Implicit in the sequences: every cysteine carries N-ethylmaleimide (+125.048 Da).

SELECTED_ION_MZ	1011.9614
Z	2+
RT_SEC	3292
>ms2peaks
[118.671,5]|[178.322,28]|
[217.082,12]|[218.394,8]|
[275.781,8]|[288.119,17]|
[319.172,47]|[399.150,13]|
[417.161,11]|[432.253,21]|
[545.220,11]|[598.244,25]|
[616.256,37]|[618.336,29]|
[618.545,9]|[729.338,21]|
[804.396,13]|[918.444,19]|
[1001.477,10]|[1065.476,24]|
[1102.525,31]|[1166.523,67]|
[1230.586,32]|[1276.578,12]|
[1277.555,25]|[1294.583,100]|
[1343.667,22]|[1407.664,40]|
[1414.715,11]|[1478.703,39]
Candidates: {"TDAEQAIQTM(ox)NGEWLGSR": 0.99}
Formula: C83H131N25O32S; Theoretical neutral mass: 2021.9113 Da; Matched intensity: 91%; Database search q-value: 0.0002; Precursor neutral mass: 2021.908 Da
Peak labels:
319.172 → y3
432.253 → y4
618.336 → y5
804.396 → y7
918.444 → y8
1065.476 → y9
1166.523 → y10
1294.583 → y11
1407.664 → y12
1478.703 → y13
217.082 → b2
288.119 → b3
417.161 → b4
545.220 → b5
616.256 → b6
729.338 → b7
1001.477 → y9-CH4SO
1102.525 → y10-CH4SO
1230.586 → y11-CH4SO
1276.578 → y11-H2O
1277.555 → y11-NH3
1343.667 → y12-CH4SO
399.150 → b4-H2O
598.244 → b6-H2O

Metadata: Organisms in this study: Yarrowia lipolytica and Rhodotorula toruloides. The sample: strain: IFO0880; material: cells; method: label-free data-dependent acquisition, Orbitrap Fusion Lumos. The protease used was trypsin. Fragmentation by HCD.